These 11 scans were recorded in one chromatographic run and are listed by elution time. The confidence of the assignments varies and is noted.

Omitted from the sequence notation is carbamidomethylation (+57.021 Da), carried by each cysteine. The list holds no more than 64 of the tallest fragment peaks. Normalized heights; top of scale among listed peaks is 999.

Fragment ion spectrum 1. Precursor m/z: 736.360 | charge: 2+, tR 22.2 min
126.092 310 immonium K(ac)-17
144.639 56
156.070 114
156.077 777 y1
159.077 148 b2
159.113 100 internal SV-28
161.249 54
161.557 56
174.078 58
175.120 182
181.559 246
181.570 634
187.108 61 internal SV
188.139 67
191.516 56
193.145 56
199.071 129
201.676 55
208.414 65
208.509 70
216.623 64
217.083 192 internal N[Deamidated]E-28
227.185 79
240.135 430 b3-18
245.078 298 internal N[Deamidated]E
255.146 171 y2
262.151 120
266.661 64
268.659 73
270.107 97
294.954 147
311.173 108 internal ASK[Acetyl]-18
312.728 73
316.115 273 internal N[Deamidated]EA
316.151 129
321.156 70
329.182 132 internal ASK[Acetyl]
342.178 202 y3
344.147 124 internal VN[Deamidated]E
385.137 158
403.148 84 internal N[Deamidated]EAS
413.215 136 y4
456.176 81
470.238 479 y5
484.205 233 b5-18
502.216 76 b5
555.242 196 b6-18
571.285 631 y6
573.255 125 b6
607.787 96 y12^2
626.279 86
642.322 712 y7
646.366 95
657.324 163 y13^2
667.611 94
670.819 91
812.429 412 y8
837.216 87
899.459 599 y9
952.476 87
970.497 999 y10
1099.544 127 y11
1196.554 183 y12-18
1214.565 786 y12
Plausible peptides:
1) ASVN[Deamidated]EASK[Acetyl]ATGASVH (confidence 0.90)
Bond coverage: 13 of 14 | From protein: Protein YOP1 (YOP1, Q12402) | Residues: 166-180

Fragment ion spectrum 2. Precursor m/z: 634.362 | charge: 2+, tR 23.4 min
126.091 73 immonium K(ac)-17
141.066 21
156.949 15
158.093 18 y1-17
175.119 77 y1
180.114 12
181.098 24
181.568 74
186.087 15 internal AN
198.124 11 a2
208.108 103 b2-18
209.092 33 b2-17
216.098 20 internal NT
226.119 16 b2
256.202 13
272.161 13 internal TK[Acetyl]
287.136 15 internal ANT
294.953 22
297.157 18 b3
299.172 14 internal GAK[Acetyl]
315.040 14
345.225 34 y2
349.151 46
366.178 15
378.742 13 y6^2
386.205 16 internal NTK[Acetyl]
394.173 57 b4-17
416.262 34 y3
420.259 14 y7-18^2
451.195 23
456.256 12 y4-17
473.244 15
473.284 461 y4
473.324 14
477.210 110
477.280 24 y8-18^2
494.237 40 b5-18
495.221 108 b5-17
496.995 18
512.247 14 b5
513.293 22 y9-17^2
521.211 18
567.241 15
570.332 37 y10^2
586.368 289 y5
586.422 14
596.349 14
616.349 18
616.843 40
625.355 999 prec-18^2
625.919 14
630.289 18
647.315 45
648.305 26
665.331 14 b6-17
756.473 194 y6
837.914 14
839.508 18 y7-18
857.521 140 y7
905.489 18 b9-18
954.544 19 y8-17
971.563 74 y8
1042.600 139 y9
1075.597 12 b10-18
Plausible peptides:
1) QPANTK[Acetyl]IGAK[Acetyl]R (confidence 0.90)
Bond coverage: 10 of 10 | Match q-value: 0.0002 | From protein: Small ribosomal subunit protein eS8A (RPS8A, P0CX39) | Residues: 32-42

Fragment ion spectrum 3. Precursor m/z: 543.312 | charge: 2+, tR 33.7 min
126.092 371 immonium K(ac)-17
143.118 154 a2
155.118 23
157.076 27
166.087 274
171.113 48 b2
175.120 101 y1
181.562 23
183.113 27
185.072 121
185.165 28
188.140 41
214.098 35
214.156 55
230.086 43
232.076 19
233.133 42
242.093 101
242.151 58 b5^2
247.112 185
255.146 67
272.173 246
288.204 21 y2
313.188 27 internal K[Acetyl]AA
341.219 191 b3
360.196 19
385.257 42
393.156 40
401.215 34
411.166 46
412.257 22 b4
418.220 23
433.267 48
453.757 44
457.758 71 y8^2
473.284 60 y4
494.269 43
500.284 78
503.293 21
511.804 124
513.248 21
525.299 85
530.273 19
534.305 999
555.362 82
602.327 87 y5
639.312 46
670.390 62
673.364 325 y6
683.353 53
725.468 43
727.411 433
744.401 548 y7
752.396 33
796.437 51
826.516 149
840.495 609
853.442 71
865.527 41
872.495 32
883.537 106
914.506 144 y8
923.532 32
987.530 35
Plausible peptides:
1) GLK[Acetyl]AAENAIR as its M+1 isotope (confidence 0.99)
Bond coverage: 7 of 9 | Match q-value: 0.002 | From protein: Pantoate--beta-alanine ligase (PAN6, P40459) | Residues: 216-225

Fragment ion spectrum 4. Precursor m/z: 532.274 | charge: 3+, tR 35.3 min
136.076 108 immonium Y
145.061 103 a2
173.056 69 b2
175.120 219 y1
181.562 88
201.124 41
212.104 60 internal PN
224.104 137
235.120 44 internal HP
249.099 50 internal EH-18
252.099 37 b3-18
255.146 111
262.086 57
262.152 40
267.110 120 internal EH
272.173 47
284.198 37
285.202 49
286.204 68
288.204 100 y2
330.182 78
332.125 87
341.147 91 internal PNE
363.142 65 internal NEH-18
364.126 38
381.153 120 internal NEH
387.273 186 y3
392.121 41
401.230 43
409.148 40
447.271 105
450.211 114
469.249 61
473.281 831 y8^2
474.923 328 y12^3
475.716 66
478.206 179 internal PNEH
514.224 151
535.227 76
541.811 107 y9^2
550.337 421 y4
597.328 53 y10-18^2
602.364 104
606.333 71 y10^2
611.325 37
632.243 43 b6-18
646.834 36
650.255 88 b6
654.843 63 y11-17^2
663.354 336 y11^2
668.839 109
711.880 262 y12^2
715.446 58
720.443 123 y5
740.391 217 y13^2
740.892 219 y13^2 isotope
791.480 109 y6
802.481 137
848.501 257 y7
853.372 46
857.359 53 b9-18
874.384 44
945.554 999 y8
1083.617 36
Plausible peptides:
1) N[Deamidated]GPNEHPGAK[Acetyl]YVIR (confidence 0.90)
Bond coverage: 13 of 13 | From protein: DNA-directed RNA polymerase II subunit RPB1 (RPO21, P04050) | Residues: 394-407

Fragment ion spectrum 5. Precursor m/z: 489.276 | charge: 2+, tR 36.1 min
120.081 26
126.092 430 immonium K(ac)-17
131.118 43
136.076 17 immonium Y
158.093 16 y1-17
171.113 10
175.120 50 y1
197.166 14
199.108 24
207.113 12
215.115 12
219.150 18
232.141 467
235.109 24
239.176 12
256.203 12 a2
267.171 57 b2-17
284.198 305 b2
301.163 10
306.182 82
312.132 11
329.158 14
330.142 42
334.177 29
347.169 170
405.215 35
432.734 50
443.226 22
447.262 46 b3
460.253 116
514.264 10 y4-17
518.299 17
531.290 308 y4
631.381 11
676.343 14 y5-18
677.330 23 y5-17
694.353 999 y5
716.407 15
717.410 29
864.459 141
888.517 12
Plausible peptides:
1) K[Acetyl]LYDAK[Acetyl]R (confidence 0.55)
2) K[Acetyl]LYADK[Acetyl]R (confidence 0.20)
3) LK[Acetyl]YDAK[Acetyl]R (confidence 0.10)
Two adjacent residues could be the other way round.

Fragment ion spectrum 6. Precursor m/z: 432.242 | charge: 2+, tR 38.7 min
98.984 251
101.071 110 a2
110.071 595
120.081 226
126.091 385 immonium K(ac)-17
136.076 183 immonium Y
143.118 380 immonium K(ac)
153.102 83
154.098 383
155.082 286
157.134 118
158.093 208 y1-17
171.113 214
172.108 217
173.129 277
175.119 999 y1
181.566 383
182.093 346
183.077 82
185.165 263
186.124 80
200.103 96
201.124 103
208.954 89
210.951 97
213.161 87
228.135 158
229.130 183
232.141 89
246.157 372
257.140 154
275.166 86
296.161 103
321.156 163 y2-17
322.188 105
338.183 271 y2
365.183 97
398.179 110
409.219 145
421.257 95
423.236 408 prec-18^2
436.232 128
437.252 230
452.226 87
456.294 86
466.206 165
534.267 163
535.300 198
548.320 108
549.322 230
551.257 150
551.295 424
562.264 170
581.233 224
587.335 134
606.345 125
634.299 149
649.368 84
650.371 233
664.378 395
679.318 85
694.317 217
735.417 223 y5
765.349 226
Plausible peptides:
1) AGK[Acetyl]GK[Acetyl]YR (confidence 0.70)

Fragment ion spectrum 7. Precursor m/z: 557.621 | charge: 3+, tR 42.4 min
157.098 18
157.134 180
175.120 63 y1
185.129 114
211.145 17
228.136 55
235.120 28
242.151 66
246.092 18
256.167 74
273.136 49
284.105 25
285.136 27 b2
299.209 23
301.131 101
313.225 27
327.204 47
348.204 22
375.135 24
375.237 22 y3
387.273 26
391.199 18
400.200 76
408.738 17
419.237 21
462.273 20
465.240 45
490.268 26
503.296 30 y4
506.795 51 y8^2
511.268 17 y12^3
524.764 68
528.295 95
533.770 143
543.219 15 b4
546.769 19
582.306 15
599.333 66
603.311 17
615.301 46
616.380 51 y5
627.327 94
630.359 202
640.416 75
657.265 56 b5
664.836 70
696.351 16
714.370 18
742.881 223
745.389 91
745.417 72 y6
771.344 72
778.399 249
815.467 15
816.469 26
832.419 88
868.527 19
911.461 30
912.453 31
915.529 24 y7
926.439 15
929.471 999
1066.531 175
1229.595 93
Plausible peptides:
1) HFEENPK[Acetyl]ELQSLR as its M+2 isotope (confidence 0.90)
Bond coverage: 10 of 12 | From protein: ATP-dependent RNA helicase DBP9 (DBP9, Q06218) | Residues: 515-527

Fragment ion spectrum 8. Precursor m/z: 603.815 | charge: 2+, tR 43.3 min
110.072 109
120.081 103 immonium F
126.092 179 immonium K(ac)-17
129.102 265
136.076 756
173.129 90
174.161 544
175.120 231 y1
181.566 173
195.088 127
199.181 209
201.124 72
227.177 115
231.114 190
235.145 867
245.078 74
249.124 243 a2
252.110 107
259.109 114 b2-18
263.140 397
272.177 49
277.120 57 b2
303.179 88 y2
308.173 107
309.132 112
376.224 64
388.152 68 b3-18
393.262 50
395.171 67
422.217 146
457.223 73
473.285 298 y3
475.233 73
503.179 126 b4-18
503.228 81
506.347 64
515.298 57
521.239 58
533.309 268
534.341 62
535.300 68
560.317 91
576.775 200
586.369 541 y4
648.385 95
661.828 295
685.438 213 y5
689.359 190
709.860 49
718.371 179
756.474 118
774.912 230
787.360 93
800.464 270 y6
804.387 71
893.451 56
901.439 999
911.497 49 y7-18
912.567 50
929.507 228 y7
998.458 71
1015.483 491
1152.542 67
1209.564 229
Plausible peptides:
1) EFEDVIK[Acetyl]QR as its M+1 isotope (confidence 0.99)
Bond coverage: 7 of 8 | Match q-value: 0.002 | From protein: Protein FMP27, mitochondrial (FMP27, Q06179) | Residues: 2005-2013

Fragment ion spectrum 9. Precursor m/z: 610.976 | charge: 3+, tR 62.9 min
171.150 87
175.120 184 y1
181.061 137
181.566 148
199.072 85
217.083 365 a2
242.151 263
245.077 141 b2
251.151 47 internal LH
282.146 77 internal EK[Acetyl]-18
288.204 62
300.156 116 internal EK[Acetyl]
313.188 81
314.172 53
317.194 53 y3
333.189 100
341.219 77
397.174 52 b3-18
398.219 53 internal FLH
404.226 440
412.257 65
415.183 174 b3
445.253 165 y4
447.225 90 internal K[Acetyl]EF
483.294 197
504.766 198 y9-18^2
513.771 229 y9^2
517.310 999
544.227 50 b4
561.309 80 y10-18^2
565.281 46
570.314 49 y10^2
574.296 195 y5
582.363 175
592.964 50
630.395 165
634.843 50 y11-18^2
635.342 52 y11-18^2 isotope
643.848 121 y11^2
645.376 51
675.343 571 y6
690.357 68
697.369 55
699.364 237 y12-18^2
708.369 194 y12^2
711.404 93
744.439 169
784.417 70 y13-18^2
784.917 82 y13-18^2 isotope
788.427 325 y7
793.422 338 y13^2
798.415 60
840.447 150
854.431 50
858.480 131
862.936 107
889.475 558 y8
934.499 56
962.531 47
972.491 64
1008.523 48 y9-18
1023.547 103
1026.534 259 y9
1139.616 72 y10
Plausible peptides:
1) DEK[Acetyl]EFLHTITEQAAR as its M+1 isotope (confidence 0.99)
Bond coverage: 12 of 14 | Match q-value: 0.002 | From protein: Nucleoporin NIC96 (NIC96, P34077) | Residues: 615-629

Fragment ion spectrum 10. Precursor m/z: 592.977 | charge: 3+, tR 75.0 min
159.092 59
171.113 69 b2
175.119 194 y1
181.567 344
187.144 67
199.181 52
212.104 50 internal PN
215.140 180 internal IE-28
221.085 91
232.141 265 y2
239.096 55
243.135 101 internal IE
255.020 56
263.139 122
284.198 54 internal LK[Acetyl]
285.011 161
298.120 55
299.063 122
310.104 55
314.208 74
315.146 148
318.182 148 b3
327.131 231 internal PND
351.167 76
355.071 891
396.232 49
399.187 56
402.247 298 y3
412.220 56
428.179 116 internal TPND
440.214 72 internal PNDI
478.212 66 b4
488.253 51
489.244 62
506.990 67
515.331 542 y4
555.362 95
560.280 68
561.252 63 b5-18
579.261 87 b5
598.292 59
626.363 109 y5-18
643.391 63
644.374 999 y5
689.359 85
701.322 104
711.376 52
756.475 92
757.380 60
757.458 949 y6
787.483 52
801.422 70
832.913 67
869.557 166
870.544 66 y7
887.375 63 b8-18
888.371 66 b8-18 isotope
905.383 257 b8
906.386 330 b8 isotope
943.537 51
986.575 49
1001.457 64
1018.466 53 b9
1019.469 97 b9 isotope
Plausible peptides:
1) LGFCTPNDIIELK[Acetyl]GR as its M+2 isotope (confidence 0.75)
2) LGFCTPN[Deamidated]DIIELK[Acetyl]GR as its M+1 isotope (confidence 0.10)
The extra dalton could be deamidation or an isotope peak.
From protein: ATP-dependent RNA helicase DOB1 (MTR4, P47047) | Residues: 892-906

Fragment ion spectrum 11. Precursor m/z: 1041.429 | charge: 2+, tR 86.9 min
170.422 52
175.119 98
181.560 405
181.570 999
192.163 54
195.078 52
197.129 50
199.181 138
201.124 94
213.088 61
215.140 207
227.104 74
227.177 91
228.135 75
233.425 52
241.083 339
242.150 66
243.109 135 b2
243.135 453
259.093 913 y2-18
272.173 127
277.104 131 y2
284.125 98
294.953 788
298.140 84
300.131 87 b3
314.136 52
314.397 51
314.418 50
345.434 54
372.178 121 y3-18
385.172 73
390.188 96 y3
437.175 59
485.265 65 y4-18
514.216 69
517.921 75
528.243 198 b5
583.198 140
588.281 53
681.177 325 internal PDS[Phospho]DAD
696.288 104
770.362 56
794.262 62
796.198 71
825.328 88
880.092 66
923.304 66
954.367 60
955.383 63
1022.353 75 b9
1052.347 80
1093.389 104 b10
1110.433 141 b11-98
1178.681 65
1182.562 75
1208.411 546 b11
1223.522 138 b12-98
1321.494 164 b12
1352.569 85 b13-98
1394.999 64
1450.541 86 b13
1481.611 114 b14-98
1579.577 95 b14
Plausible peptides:
1) NQGLDPDS[Phospho]DADIEELLEE (confidence 0.95)
Bond coverage: 11 of 17 | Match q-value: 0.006 | From protein: Processing of GAS1 and ALP protein 2 (PGA2, P53903) | Residues: 112-129

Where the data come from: Sampled organism(s): Saccharomyces cerevisiae. The study measures how much alanine is wrongly incorporated into yeast proteins when cells express one of 57 alanine tRNAs with altered anticodons. Each strain carries a single-copy plasmid with one tRNA variant under doxycycline induction, and the proteome is analysed by LC-MS/MS to detect substitutions of the codon-specified amino acid by alanine. Experimental condition: material: cells; medium: medium lacking leucine and uracil. Proteins were proteolysed with trypsin. The fragmentation method was HCD, and the measurements were made on Orbitrap Eclipse.